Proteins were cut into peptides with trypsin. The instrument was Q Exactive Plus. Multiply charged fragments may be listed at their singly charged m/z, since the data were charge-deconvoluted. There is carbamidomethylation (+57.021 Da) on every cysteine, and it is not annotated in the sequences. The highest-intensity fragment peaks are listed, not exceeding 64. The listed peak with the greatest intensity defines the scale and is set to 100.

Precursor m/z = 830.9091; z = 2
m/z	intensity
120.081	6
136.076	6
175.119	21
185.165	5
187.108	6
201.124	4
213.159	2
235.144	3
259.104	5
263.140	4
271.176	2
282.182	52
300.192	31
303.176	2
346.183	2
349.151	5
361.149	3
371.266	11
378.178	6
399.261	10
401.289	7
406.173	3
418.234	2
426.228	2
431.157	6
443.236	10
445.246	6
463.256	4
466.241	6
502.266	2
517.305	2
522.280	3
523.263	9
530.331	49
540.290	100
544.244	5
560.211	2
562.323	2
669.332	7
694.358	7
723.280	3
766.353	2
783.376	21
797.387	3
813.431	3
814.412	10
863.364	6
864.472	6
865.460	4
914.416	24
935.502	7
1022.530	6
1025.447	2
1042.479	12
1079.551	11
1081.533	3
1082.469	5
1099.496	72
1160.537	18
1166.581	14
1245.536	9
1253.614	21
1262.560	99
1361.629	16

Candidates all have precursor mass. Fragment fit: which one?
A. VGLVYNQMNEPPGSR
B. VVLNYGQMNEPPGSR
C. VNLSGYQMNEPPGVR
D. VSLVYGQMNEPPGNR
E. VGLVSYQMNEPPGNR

D, that is, VSLVYGQMNEPPGNR. b and y ion matches: 1 for A, 1 for B, 1 for C, 15 for D and 8 for E.

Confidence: high
Peak assignments: 136.076 [imm Y] | 175.119 [y1] | 185.165 [internal LV-CO] | 187.108 [b2] | 201.124 [internal SL] | 213.159 [internal LV] | 235.144 [internal VY-CO] | 263.140 [internal VY] | 282.182 [b3-H2O] | 300.192 [b3] | 346.183 [y3] | 349.151 [internal YGQ] | 371.266 [a4] | 399.261 [b4] | 443.236 [y4] | 463.256 [internal SLVY] | 523.263 [y5-NH3] | 540.290 [y5] | 562.323 [b5] | 669.332 [y6] | 766.353 [y7-NH3] | 783.376 [y7] | 914.416 [y8] | 1025.447 [y9-NH3] | 1042.479 [y9] | 1082.469 [y10-NH3] | 1099.496 [y10] | 1245.536 [y11-NH3] | 1262.560 [y11] | 1361.629 [y12]